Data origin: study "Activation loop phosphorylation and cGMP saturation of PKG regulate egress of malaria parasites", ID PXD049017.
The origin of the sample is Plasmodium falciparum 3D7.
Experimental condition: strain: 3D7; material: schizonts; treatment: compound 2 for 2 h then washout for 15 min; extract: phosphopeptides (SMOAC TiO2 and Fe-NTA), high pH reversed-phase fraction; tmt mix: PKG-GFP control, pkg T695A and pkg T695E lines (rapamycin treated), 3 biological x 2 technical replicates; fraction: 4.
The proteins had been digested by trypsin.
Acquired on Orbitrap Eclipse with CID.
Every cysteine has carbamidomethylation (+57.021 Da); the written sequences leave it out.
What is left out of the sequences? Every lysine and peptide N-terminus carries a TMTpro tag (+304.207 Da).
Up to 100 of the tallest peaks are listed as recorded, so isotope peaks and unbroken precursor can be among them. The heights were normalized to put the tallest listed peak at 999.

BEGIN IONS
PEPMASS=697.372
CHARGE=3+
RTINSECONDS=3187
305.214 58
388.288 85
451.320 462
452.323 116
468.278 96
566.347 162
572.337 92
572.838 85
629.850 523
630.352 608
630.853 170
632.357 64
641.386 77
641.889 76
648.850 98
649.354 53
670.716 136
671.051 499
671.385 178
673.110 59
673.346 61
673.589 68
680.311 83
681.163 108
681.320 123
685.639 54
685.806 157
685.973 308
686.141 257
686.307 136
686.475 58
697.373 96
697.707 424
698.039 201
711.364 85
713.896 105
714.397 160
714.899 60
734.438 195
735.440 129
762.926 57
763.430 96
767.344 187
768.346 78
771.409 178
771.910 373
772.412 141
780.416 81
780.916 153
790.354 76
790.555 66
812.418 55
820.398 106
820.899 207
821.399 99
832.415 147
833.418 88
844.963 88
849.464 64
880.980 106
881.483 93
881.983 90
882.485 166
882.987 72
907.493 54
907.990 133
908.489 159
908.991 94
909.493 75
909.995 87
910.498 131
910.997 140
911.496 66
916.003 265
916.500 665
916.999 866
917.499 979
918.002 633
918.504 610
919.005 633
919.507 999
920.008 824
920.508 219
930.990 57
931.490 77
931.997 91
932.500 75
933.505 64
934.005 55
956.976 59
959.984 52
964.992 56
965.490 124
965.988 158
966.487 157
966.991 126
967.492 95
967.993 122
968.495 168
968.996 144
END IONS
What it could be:
  YNEKDS[Phospho]VDK: confident
Modifications: phosphorylation on S6
Elemental formula: C70[13C]21H148N15[15N]6O31P
Monoisotopic mass: 2089.0914 Da
Explained intensity: 23%
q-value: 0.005
From protein: Uncharacterized protein (PF3D7_0813100, Q8IAW6)
Location: 47-55
Residues the ladder does not order: N2-E3, S6-V7
Peak identities:
| m/z | ion |
|---|---|
| 630.352 | b5++ 13C |
| 629.850 | b5++ |
| 451.320 | y1+ |
| 820.899 | b8++ 13C |
| 734.438 | y4-H3PO4+ |
| 771.409 | b8-H3PO4++ |
| 630.853 | b5++ 13C2 |
| 566.347 | y2+ |
| 714.397 | b7-H3PO4++ 13C |
| 832.415 | y4+ |
| 735.440 | y4-H3PO4+ 13C |
| 452.323 | y1+ 13C |
| 820.398 | b8++ |
| 713.896 | b7-H3PO4++ |
| 821.399 | b8++ 13C2 |
| 468.278 | b1+ |
| 697.373 | prec+++ |
| 763.430 | y8-H3PO4++ 13C |
| 572.337 | b4++ |
| 833.418 | y4+ 13C |
| 711.364 | b3+ |
| 572.838 | b4++ 13C |
| 641.386 | y6-H3PO4++ |
| 641.889 | y6-H3PO4++ 13C |
| 849.464 | y5-H3PO4+ |
| 714.899 | b7-H3PO4++ 13C2 |
| 305.214 | whole tag |
| 762.926 | y8-H3PO4++ |